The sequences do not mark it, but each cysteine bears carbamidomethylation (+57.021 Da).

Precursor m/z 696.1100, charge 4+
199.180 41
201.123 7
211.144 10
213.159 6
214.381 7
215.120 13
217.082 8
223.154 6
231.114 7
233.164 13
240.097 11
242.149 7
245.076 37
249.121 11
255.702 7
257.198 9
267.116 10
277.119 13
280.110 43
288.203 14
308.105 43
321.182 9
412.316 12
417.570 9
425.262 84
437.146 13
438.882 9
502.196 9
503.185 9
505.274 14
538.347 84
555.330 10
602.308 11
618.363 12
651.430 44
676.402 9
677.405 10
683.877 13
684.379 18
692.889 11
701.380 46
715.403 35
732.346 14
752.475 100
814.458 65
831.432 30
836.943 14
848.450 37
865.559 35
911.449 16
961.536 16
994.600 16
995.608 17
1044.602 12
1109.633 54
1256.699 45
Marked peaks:
| m/z | ion |
|---|---|
| 288.20 | y2 |
| 425.26 | y3 |
| 538.35 | y4 |
| 651.43 | y5 |
| 752.48 | y6 |
| 865.56 | y7 |
| 994.60 | y8 |
| 1109.63 | y9 |
| 555.33 | y9 2+ |
| 1256.70 | y10 |
| 692.89 | y11 2+ |
| 505.27 | y12 3+ |
| 257.20 | b2 |
| 602.31 | b5 |
| 701.38 | b6 |
| 814.46 | b7 |
| 961.54 | b8 |
| 321.18 | b8 3+ |
| 683.88 | y11-H2O 2+ |
| 684.38 | y11-NH3 2+ |
| 213.16 | internal VL |
| 217.08 | internal DT |
| 245.08 | internal DE |
| 249.12 | internal FE-CO |
| 277.12 | internal FE |
| 280.11 | internal FC-CO |
| 308.11 | internal FC |
| 437.15 | internal CFE |
| 995.61 | y8 iso1 |
Top candidate: KKDTEVLFCFEQFDELTLLHLR
ID confidence: firm, 99%
Modified residues: only the fixed ones | Elemental formula: C127H197N31O37S | Theoretical neutral mass: 2780.4207 Da | Error: -3.5 ppm | Matched intensity: 70% | Backbone bonds with an ion: 16 of 21 | Order taken from the database: D3-E5, C9-F10, L21-R22

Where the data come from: Biological source: Homo sapiens. Sample details: material: cultured cells; fraction: HILIC fraction 10. Proteolytic enzyme: trypsin. Which fragmentation method? HCD.